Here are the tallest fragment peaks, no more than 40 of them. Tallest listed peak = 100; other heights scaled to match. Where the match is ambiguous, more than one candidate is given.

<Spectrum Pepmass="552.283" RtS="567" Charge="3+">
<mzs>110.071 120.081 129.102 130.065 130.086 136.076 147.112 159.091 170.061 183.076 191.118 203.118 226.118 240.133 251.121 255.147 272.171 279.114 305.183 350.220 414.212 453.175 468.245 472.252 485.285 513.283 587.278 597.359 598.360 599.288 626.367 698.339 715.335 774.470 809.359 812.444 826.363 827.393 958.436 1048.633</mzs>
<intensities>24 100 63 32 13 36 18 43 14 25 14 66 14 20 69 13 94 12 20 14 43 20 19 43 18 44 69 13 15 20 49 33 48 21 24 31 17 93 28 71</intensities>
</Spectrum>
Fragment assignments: y2 at 272.171, y4 at 472.252, y5 at 587.278, y6 at 715.335, b3 at 414.212, b4 at 513.283, b5 at 626.367, b6 at 812.444, y2-NH3 at 255.147, y7-NH3 at 826.363, a4 at 485.285, internal LHV at 350.220, Imm-H at 110.071, Imm-Y at 136.076, Imm-W at 159.091
Match: YLHVLWQQDAEPR [99%]
PTMs: none; Monoisotopic mass: 1653.8263 Da; Explained intensity: 41%

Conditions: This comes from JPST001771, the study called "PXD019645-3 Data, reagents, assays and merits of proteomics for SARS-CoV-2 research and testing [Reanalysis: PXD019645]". Recorded for this sample: material: cells. Proteolysis was carried out with trypsin. For these measurements the instrument was Orbitrap Fusion Lumos.